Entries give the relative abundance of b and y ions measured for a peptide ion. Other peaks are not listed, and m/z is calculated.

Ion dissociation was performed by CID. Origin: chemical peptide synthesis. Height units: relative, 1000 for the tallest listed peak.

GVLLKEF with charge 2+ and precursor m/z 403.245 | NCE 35
x:157.097, RelativeIntensity:250, ion:b2;
x:166.086, RelativeIntensity:50, ion:y1;
x:270.181, RelativeIntensity:220, ion:b3;
x:325.200, RelativeIntensity:470, ion:y5^2;
x:374.734, RelativeIntensity:10, ion:y6^2;
x:383.265, RelativeIntensity:100, ion:b4;
x:423.224, RelativeIntensity:150, ion:y3;
x:511.360, RelativeIntensity:10, ion:b5;
x:536.308, RelativeIntensity:470, ion:y4;
x:640.403, RelativeIntensity:90, ion:b6;
x:649.392, RelativeIntensity:1000, ion:y5

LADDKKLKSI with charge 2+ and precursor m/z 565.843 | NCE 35
x:185.128, RelativeIntensity:61, ion:b2;
x:219.134, RelativeIntensity:98, ion:y2;
x:300.155, RelativeIntensity:98, ion:b3;
x:347.229, RelativeIntensity:85, ion:y3;
x:358.755, RelativeIntensity:85, ion:y6^2;
x:415.182, RelativeIntensity:146, ion:b4;
x:416.269, RelativeIntensity:134, ion:y7^2;
x:456.779, RelativeIntensity:841, ion:b8^2;
x:460.313, RelativeIntensity:110, ion:y4;
x:473.782, RelativeIntensity:415, ion:y8^2;
x:500.295, RelativeIntensity:439, ion:b9^2;
x:509.301, RelativeIntensity:1000, ion:y9^2;
x:543.277, RelativeIntensity:122, ion:b5;
x:588.408, RelativeIntensity:146, ion:y5;
x:671.372, RelativeIntensity:98, ion:b6;
x:716.503, RelativeIntensity:219, ion:y6;
x:784.456, RelativeIntensity:171, ion:b7;
x:831.530, RelativeIntensity:171, ion:y7;
x:912.551, RelativeIntensity:122, ion:b8;
x:946.557, RelativeIntensity:146, ion:y8;
x:999.583, RelativeIntensity:24, ion:b9;
x:1017.594, RelativeIntensity:37, ion:y9

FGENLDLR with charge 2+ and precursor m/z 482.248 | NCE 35
x:175.119, RelativeIntensity:100, ion:y1;
x:205.097, RelativeIntensity:210, ion:b2;
x:288.203, RelativeIntensity:1000, ion:y2;
x:334.140, RelativeIntensity:150, ion:b3;
x:380.203, RelativeIntensity:40, ion:y6^2;
x:403.230, RelativeIntensity:640, ion:y3;
x:408.714, RelativeIntensity:20, ion:y7^2;
x:448.183, RelativeIntensity:110, ion:b4;
x:516.314, RelativeIntensity:330, ion:y4;
x:561.267, RelativeIntensity:130, ion:b5;
x:630.357, RelativeIntensity:450, ion:y5;
x:676.294, RelativeIntensity:600, ion:b6;
x:759.400, RelativeIntensity:310, ion:y6;
x:789.378, RelativeIntensity:40, ion:b7;
x:816.421, RelativeIntensity:320, ion:y7

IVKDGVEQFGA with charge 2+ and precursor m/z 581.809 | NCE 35
x:213.160, RelativeIntensity:140, ion:b2;
x:294.145, RelativeIntensity:200, ion:y3;
x:341.255, RelativeIntensity:40, ion:b3;
x:371.211, RelativeIntensity:10, ion:b7^2;
x:422.203, RelativeIntensity:110, ion:y4;
x:435.240, RelativeIntensity:40, ion:b8^2;
x:456.282, RelativeIntensity:90, ion:b4;
x:475.733, RelativeIntensity:70, ion:y9^2;
x:508.774, RelativeIntensity:210, ion:b9^2;
x:513.303, RelativeIntensity:130, ion:b5;
x:525.267, RelativeIntensity:100, ion:y10^2;
x:537.285, RelativeIntensity:160, ion:b10^2;
x:551.246, RelativeIntensity:230, ion:y5;
x:612.372, RelativeIntensity:360, ion:b6;
x:650.314, RelativeIntensity:50, ion:y6;
x:707.336, RelativeIntensity:50, ion:y7;
x:741.414, RelativeIntensity:230, ion:b7;
x:822.363, RelativeIntensity:300, ion:y8;
x:869.473, RelativeIntensity:390, ion:b8;
x:950.458, RelativeIntensity:1000, ion:y9;
x:1016.541, RelativeIntensity:130, ion:b9;
x:1049.526, RelativeIntensity:60, ion:y10

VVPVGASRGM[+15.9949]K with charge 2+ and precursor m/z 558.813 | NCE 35
x:459.745, RelativeIntensity:1000, ion:y9^2;
x:509.279, RelativeIntensity:20, ion:y10^2;
x:722.361, RelativeIntensity:40, ion:y7;
x:918.483, RelativeIntensity:80, ion:y9

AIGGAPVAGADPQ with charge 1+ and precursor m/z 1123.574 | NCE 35
x:370.208, RelativeIntensity:10, ion:b5;
x:558.252, RelativeIntensity:120, ion:y6;
x:566.330, RelativeIntensity:80, ion:b7;
x:637.367, RelativeIntensity:140, ion:b8;
x:694.388, RelativeIntensity:50, ion:b9;
x:754.373, RelativeIntensity:320, ion:y8;
x:765.425, RelativeIntensity:150, ion:b10;
x:825.410, RelativeIntensity:30, ion:y9;
x:880.452, RelativeIntensity:1000, ion:b11;
x:882.432, RelativeIntensity:30, ion:y10;
x:939.453, RelativeIntensity:140, ion:y11;
x:977.505, RelativeIntensity:20, ion:b12

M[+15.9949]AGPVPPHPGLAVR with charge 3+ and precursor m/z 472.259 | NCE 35
x:175.119, RelativeIntensity:20, ion:y1;
x:219.080, RelativeIntensity:270, ion:b2;
x:274.187, RelativeIntensity:10, ion:y2;
x:276.101, RelativeIntensity:110, ion:b3;
x:306.695, RelativeIntensity:140, ion:y6^2;
x:375.224, RelativeIntensity:250, ion:y7^2;
x:402.197, RelativeIntensity:110, ion:b8^2;
x:423.751, RelativeIntensity:80, ion:y8^2;
x:450.723, RelativeIntensity:590, ion:b9^2;
x:458.309, RelativeIntensity:20, ion:y4;
x:515.330, RelativeIntensity:60, ion:y5;
x:521.811, RelativeIntensity:30, ion:y10^2;
x:569.275, RelativeIntensity:20, ion:b6;
x:570.338, RelativeIntensity:550, ion:y11^2;
x:571.295, RelativeIntensity:70, ion:b12^2;
x:598.849, RelativeIntensity:1000, ion:y12^2;
x:612.383, RelativeIntensity:360, ion:y6;
x:634.367, RelativeIntensity:110, ion:y13^2;
x:749.442, RelativeIntensity:40, ion:y7;
x:803.387, RelativeIntensity:20, ion:b8;
x:846.494, RelativeIntensity:20, ion:y8;
x:943.547, RelativeIntensity:40, ion:y9

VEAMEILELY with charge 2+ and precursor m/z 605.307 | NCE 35
x:182.081, RelativeIntensity:80, ion:y1;
x:295.165, RelativeIntensity:130, ion:y2;
x:424.208, RelativeIntensity:240, ion:y3;
x:431.196, RelativeIntensity:10, ion:b4;
x:537.292, RelativeIntensity:840, ion:y4;
x:560.238, RelativeIntensity:140, ion:b5;
x:650.376, RelativeIntensity:110, ion:y5;
x:673.323, RelativeIntensity:1000, ion:b6;
x:779.419, RelativeIntensity:20, ion:y6;
x:786.407, RelativeIntensity:120, ion:b7;
x:915.449, RelativeIntensity:160, ion:b8;
x:1028.533, RelativeIntensity:240, ion:b9

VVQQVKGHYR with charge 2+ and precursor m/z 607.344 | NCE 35
x:199.144, RelativeIntensity:29, ion:b2;
x:327.203, RelativeIntensity:162, ion:b3;
x:330.682, RelativeIntensity:29, ion:y5^2;
x:338.182, RelativeIntensity:162, ion:y2;
x:438.756, RelativeIntensity:15, ion:b8^2;
x:444.246, RelativeIntensity:29, ion:y7^2;
x:455.261, RelativeIntensity:191, ion:b4;
x:475.241, RelativeIntensity:118, ion:y3;
x:508.275, RelativeIntensity:353, ion:y8^2;
x:520.288, RelativeIntensity:15, ion:b9^2;
x:532.263, RelativeIntensity:1000, ion:y4;
x:554.330, RelativeIntensity:323, ion:b5;
x:557.809, RelativeIntensity:294, ion:y9^2;
x:660.358, RelativeIntensity:779, ion:y5;
x:682.425, RelativeIntensity:29, ion:b6;
x:739.446, RelativeIntensity:74, ion:b7;
x:759.426, RelativeIntensity:338, ion:y6;
x:876.505, RelativeIntensity:88, ion:b8;
x:887.485, RelativeIntensity:338, ion:y7;
x:1015.543, RelativeIntensity:191, ion:y8;
x:1039.568, RelativeIntensity:74, ion:b9

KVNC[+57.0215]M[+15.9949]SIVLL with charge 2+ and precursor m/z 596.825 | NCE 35
x:245.186, RelativeIntensity:90, ion:y2;
x:342.214, RelativeIntensity:20, ion:b3;
x:344.254, RelativeIntensity:20, ion:y3;
x:368.659, RelativeIntensity:30, ion:b6^2;
x:425.202, RelativeIntensity:40, ion:b7^2;
x:457.338, RelativeIntensity:20, ion:y4;
x:474.736, RelativeIntensity:230, ion:b8^2;
x:502.244, RelativeIntensity:30, ion:b4;
x:531.278, RelativeIntensity:1000, ion:b9^2;
x:544.370, RelativeIntensity:20, ion:y5;
x:649.280, RelativeIntensity:20, ion:b5;
x:849.396, RelativeIntensity:70, ion:b7;
x:948.464, RelativeIntensity:290, ion:b8;
x:1061.548, RelativeIntensity:40, ion:b9

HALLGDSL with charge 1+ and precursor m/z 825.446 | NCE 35
x:322.187, RelativeIntensity:260, ion:b3;
x:391.182, RelativeIntensity:40, ion:y4;
x:435.271, RelativeIntensity:370, ion:b4;
x:492.293, RelativeIntensity:180, ion:b5;
x:504.266, RelativeIntensity:140, ion:y5;
x:607.320, RelativeIntensity:1000, ion:b6;
x:617.350, RelativeIntensity:680, ion:y6;
x:688.388, RelativeIntensity:90, ion:y7;
x:694.352, RelativeIntensity:720, ion:b7

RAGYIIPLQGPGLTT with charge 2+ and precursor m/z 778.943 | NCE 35
x:448.230, RelativeIntensity:10, ion:b4;
x:488.271, RelativeIntensity:50, ion:y5;
x:545.293, RelativeIntensity:130, ion:y6;
x:561.314, RelativeIntensity:70, ion:b5;
x:612.348, RelativeIntensity:140, ion:b12^2;
x:668.890, RelativeIntensity:370, ion:b13^2;
x:673.352, RelativeIntensity:60, ion:y7;
x:674.398, RelativeIntensity:1000, ion:b6;
x:719.414, RelativeIntensity:510, ion:b14^2;
x:883.488, RelativeIntensity:780, ion:y9;
x:884.535, RelativeIntensity:340, ion:b8;
x:996.572, RelativeIntensity:80, ion:y10;
x:1012.594, RelativeIntensity:260, ion:b9;
x:1069.615, RelativeIntensity:80, ion:b10;
x:1109.656, RelativeIntensity:10, ion:y11;
x:1223.690, RelativeIntensity:10, ion:b12;
x:1336.774, RelativeIntensity:40, ion:b13

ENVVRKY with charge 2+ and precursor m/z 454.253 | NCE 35
x:182.081, RelativeIntensity:680, ion:y1;
x:244.093, RelativeIntensity:400, ion:b2;
x:283.176, RelativeIntensity:70, ion:y4^2;
x:299.669, RelativeIntensity:20, ion:b5^2;
x:310.176, RelativeIntensity:180, ion:y2;
x:332.711, RelativeIntensity:160, ion:y5^2;
x:343.161, RelativeIntensity:210, ion:b3;
x:363.716, RelativeIntensity:1000, ion:b6^2;
x:389.732, RelativeIntensity:880, ion:y6^2;
x:442.230, RelativeIntensity:60, ion:b4;
x:466.277, RelativeIntensity:570, ion:y3;
x:565.346, RelativeIntensity:990, ion:y4;
x:598.331, RelativeIntensity:190, ion:b5;
x:664.414, RelativeIntensity:660, ion:y5;
x:726.426, RelativeIntensity:610, ion:b6;
x:778.457, RelativeIntensity:90, ion:y6